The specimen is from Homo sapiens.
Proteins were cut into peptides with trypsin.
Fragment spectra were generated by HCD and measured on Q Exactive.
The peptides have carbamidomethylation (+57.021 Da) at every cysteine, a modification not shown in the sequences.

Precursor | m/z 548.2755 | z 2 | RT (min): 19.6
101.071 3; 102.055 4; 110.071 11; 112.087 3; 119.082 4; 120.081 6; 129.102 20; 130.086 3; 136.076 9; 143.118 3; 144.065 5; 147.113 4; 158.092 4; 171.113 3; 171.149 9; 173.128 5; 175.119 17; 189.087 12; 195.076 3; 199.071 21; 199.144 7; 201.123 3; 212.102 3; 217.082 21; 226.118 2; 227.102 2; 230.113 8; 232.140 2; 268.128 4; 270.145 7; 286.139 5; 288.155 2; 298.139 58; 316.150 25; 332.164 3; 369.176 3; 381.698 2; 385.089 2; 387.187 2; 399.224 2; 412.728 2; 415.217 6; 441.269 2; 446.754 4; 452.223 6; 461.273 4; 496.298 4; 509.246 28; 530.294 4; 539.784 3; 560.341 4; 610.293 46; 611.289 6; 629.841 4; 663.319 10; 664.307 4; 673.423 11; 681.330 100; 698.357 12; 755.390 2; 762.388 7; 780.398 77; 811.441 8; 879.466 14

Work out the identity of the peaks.
mz,ion
175.12,y1
232.14,y2
452.22,y4
509.25,y5
610.29,y6
681.33,y7
780.40,y8
879.47,y9
217.08,b2
316.15,b3
415.22,b4
158.09,y1-NH3
663.32,y7-H2O
664.31,y7-NH3
332.16,y7-H2O++
762.39,y8-H2O
381.70,y8-H2O++
199.07,b2-H2O
298.14,b3-H2O
189.09,a2
288.16,a3
143.12,VA-CO internal
171.11,VA internal
171.15,VV-CO internal
173.13,TV-CO internal
199.14,VV internal
201.12,TV internal
212.10,ATG-H2O internal
230.11,ATG internal
112.09,imm(R-NH3)
136.08,imm(Y)

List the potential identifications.
* N(deam)TVVATGGYGR (firm, 99%)